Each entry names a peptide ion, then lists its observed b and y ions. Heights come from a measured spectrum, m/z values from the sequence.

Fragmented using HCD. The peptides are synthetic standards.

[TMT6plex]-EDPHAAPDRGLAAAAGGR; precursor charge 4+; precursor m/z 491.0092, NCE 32
(175.119,10) <y1>
(289.162,10) <y3>
(354.679,50) <b4^2>
(359.213,30) <b1>
(360.199,20) <y4>
(390.198,20) <b5^2>
(425.716,10) <b6^2>
(431.236,20) <y5>
(450.262,80) <y10^2>
(464.248,430) <y15^3>
(474.240,999) <b2>
(496.599,480) <y16^3>
(502.273,20) <y6>
(556.302,190) <y12^2>
(571.292,50) <b3>
(573.310,20) <y7>
(591.821,270) <y13^2>
(627.339,799) <y14^2>
(695.869,100) <y15^2>
(743.416,10) <y9>

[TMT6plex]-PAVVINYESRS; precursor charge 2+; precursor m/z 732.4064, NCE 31
(262.151,70) <y2>
(349.183,999) <y3>
(398.260,488) <b2>
(478.226,23) <y4>
(497.328,651) <b3>
(596.397,558) <b4>
(641.289,70) <y5>
(709.481,349) <b5>
(755.332,139) <y6>
(823.524,256) <b6>
(868.416,139) <y7>
(967.484,256) <y8>
(986.587,93) <b7>
(1066.553,139) <y9>
(1115.630,256) <b8>
(1137.590,93) <y10>
(1202.662,46) <b9>

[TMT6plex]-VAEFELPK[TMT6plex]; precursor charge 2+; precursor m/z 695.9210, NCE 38
(329.239,460) <b1>
(376.276,150) <y1>
(400.276,210) <b2>
(473.328,999) <y2>
(529.318,270) <b3>
(586.413,140) <y3>
(676.387,100) <b4>
(715.455,60) <y4>
(805.429,300) <b5>
(862.524,70) <y5>
(918.513,160) <b6>
(991.566,30) <y6>
(1062.603,80) <y7>

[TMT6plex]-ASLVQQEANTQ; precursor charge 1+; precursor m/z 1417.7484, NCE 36
(301.207,260) <b1>
(388.239,669) <b2>
(501.323,999) <b3>
(600.392,679) <b4>
(728.450,420) <b5>
(856.509,260) <b6>
(985.552,260) <b7>
(1056.589,60) <b8>
(1170.632,70) <b9>

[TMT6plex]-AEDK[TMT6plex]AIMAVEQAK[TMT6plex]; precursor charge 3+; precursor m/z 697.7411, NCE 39
(288.189,20) <y3^2>
(301.207,160) <b1>
(376.276,759) <y1>
(430.250,140) <b2>
(447.313,539) <y2>
(451.771,240) <b4^2>
(487.290,699) <b5^2>
(543.832,999) <b6^2>
(545.277,559) <b3>
(575.371,390) <y3>
(609.352,929) <b7^2>
(644.870,989) <b8^2>
(694.405,509) <b9^2>
(704.414,430) <y4>
(758.926,310) <b10^2>
(773.973,240) <y10^2>
(803.482,240) <y5>
(822.955,150) <b11^2>
(831.487,50) <y11^2>
(858.474,60) <b12^2>
(874.520,280) <y6>
(896.008,40) <y12^2>
(902.535,60) <b4>
(973.572,70) <b5>
(1005.560,200) <y7>
(1086.656,50) <b6>
(1118.644,60) <y8>
(1189.681,50) <y9>
(1217.696,30) <b7>
(1288.734,50) <b8>
(1387.802,40) <b9>

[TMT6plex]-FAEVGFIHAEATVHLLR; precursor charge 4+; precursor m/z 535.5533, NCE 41
(175.119,510) <y1>
(269.677,245) <y4^2>
(288.203,224) <y2>
(319.211,20) <y5^2>
(377.239,347) <b1>
(382.884,20) <y10^3>
(401.287,469) <y3>
(448.276,428) <b2>
(538.346,408) <y4>
(565.813,143) <b8^2>
(573.823,41) <y10^2>
(577.318,999) <b3>
(601.332,61) <b9^2>
(637.414,102) <y5>
(665.853,61) <b10^2>
(676.387,285) <b4>
(732.410,41) <y13^2>
(733.408,897) <b5>
(738.462,122) <y6>
(809.499,184) <y7>
(880.477,469) <b6>
(938.542,204) <y8>
(993.561,285) <b7>
(1009.579,285) <y9>
(1146.638,41) <y10>

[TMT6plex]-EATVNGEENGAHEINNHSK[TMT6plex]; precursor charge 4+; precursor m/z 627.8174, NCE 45
(300.687,80) <y3^2>
(359.213,330) <b1>
(376.276,330) <y1>
(430.250,579) <b2>
(463.308,769) <y2>
(471.272,30) <y6^2>
(531.298,999) <b3>
(600.367,180) <y3>
(604.323,80) <y8^2>
(630.366,390) <b4>
(714.410,110) <y4>
(744.409,160) <b5>
(801.430,150) <b6>
(828.453,120) <y5>
(930.473,50) <b7>
(941.537,80) <y6>
(1059.516,50) <b8>
(1070.579,60) <y7>
(1301.617,50) <b11>

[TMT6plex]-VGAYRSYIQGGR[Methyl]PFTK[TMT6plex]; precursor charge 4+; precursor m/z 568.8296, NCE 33
(329.239,80) <b1>
(361.226,290) <y4^2>
(376.276,160) <y1>
(388.734,420) <b5^2>
(432.250,110) <b6^2>
(457.297,150) <b3>
(477.323,270) <y2>
(503.306,470) <y7^2>
(513.782,110) <b7^2>
(517.958,879) <b12^3>
(550.309,240) <b13^3>
(567.335,999) <y8^2>
(570.324,220) <b8^2>
(599.332,70) <b14^3>
(620.361,130) <b4>
(623.877,430) <y9^2>
(624.392,370) <y3>
(633.014,70) <b15^3>
(634.353,170) <b9^2>
(648.693,450) <y15^3>
(662.864,90) <b10^2>
(691.375,290) <b11^2>
(705.409,919) <y10^2>
(721.445,559) <y4>
(748.925,529) <y11^2>

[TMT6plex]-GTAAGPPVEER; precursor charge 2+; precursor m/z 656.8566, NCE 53
(175.119,649) <y1>
(287.192,170) <b1>
(304.162,330) <y2>
(388.239,290) <b2>
(433.204,30) <y3>
(459.276,490) <b3>
(530.314,360) <b4>
(532.273,20) <y4>
(587.335,999) <b5>
(629.325,30) <y5>
(684.388,20) <b6>
(726.378,40) <y6>
(783.400,30) <y7>
(854.437,20) <y8>
(925.474,10) <y9>

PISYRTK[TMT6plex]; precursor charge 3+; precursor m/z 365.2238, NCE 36
(211.144,40) <b2>
(317.216,30) <y3^2>
(376.276,360) <y1>
(398.748,90) <y4^2>
(442.264,999) <y5^2>
(477.323,539) <y2>
(498.806,759) <y6^2>
(633.424,10) <y3>

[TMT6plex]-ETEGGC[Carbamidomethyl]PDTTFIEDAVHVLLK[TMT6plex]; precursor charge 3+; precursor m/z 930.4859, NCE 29
(359.213,70) <b1>
(376.276,480) <y1>
(419.789,470) <y5^2>
(460.260,40) <b2>
(469.323,70) <y6^2>
(489.360,500) <y2>
(504.842,90) <y7^2>
(562.355,60) <y8^2>
(589.303,80) <b3>
(602.444,999) <y3>
(626.877,50) <y9^2>
(646.325,40) <b4>
(683.419,50) <y10^2>
(701.512,709) <y4>
(703.346,100) <b5>
(756.953,40) <y11^2>
(838.571,679) <y5>
(858.001,50) <y13^2>
(863.377,669) <b6>
(937.640,140) <y6>
(964.041,60) <y15^2>
(1008.677,80) <y7>
(1044.973,300) <b17^2>
(1075.456,230) <b8>
(1094.507,280) <b18^2>
(1101.077,40) <y18^2>
(1123.704,130) <y8>
(1151.049,170) <b19^2>
(1176.504,100) <b9>
(1207.591,50) <b20^2>
(1216.122,30) <y20^2>
(1252.746,220) <y9>
(1277.552,200) <b10>
(1365.830,90) <y10>
(1424.620,200) <b11>
(1512.899,30) <y11>
(1537.704,90) <b12>
(1666.747,60) <b13>
(1781.774,100) <b14>
(1852.811,70) <b15>
(1951.879,150) <b16>

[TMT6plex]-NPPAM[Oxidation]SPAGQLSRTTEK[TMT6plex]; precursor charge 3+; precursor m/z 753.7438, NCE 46
(344.213,999) <b1>
(376.276,280) <y1>
(432.261,60) <y5^2>
(441.266,170) <b2>
(475.777,20) <y6^2>
(505.318,130) <y2>
(532.319,20) <y7^2>
(596.348,20) <y8^2>
(606.366,150) <y3>
(609.356,150) <b4>
(624.859,40) <y9^2>
(660.378,40) <y10^2>
(707.414,170) <y4>
(708.904,320) <y11^2>
(752.420,140) <y12^2>
(756.391,50) <b5>
(843.423,30) <b6>
(863.515,20) <y5>
(950.547,20) <y6>
(958.509,10) <y16^2>
(1063.631,20) <y7>
(1248.711,20) <y9>
(1319.748,30) <y10>
(1416.801,80) <y11>
(1503.833,40) <y12>